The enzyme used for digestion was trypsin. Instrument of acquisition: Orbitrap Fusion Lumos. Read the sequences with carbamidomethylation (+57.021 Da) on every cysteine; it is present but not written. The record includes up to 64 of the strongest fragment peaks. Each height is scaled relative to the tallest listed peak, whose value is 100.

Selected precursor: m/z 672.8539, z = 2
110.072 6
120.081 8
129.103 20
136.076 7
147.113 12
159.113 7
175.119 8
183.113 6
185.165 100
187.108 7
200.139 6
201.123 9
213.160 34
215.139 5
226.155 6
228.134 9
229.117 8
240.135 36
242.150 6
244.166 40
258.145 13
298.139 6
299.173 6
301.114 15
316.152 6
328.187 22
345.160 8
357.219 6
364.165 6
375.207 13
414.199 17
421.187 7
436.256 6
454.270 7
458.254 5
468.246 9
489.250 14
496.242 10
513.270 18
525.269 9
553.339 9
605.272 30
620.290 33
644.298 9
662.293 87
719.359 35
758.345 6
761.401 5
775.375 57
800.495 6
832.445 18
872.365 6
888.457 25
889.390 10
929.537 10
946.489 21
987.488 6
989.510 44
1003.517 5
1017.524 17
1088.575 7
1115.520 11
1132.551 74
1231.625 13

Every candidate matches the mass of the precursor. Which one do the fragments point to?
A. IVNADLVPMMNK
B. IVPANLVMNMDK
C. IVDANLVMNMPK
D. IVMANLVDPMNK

Choice C (IVDANLVMNMPK). How many b and y ions match? 8 for A, 4 for B, 14 for C and 5 for D.

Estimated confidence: 99%
Peak assignments:
129.103,y1-H2O
147.113,y1
185.165,a2
200.139,int(NL-CO)
213.160,b2
226.155,y2-H2O
228.134,int(NL)
244.166,y2
299.173,int(ANL)
301.114,int(DAN)
328.187,b3
345.160,int(VMN)
375.207,y3
414.199,int(DANL)
489.250,y4
496.242,b5-NH3
513.270,b5
620.290,y5
719.359,y6
832.445,y7
946.489,y8
1017.524,y9
1115.520,y10-NH3
1132.551,y10
1231.625,y11